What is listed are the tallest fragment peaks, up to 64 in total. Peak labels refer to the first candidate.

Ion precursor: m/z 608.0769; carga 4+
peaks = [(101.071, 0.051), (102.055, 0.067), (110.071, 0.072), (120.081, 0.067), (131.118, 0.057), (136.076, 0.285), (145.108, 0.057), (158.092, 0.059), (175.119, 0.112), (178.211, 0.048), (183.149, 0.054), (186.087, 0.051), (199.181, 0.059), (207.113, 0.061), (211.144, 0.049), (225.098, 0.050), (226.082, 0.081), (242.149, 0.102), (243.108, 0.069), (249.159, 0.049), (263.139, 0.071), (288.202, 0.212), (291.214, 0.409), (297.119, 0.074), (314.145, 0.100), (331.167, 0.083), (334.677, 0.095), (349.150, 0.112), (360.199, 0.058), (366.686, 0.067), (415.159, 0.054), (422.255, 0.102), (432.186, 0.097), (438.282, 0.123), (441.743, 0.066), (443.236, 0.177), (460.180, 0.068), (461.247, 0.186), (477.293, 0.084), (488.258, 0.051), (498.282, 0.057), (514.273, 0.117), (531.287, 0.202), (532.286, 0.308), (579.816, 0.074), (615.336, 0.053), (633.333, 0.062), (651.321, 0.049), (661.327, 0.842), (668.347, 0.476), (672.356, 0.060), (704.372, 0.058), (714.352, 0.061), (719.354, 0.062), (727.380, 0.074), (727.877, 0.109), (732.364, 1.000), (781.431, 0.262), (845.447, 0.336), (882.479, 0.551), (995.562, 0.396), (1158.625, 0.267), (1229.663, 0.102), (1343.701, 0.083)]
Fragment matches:
  175.119 y1 +R
  288.202 y2 +L
  531.287 y4 +NE
  668.347 y5 +H
  334.677 y5++
  781.431 y6 +I
  882.479 y7 +T
  441.743 y7++
  995.562 y8 +L
  498.282 y8++
  1158.625 y9 +Y
  579.816 y9++
  1229.663 y10 +A
  615.336 y10++
  1343.701 y11 +N
  672.356 y11++
  360.199 b3 +[iTRAQ4plex]-GTG
  461.247 b4 +T
  532.286 b5 +A
  661.327 b6 +E
  732.364 b7 +A
  845.447 b8 +L
  158.092 y1-NH3
  651.321 y5-NH3
  727.380 y12-H2O++
  727.877 y12-NH3++
  443.236 b4-H2O
  514.273 b5-H2O
  714.352 b7-H2O
  633.333 a6
  704.372 a7
  186.087 internal NA
  242.149 internal LQ
  243.108 internal QN
  314.145 internal QNA
  349.150 internal NAY
  101.071 Imm-Q
  102.055 Imm-E
  110.071 Imm-H
  136.076 Imm-Y
  145.108 cleaved tag
Candidate peptides: {"[iTRAQ4plex]-GTGTAEALLQNAYLTIHNELR": 0.99}
Formula: C103[13C]3H173N30[15N]O34 | Calculated monoisotopic mass: 2428.2832 Da | Share of listed intensity explained: 80% | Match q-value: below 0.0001 | From protein: A-kinase anchor protein 3 (Akap3, O88987) | Protein positions: 733-753 | Precursor neutral mass: 2428.278 Da | Order not fixed by the main ion series: G1-G3, L9-Q10, N18-E19

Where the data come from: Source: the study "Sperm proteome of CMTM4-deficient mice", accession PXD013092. The sample was prepared from Mus musculus. Enzyme: trypsin. Data acquired on Q Exactive.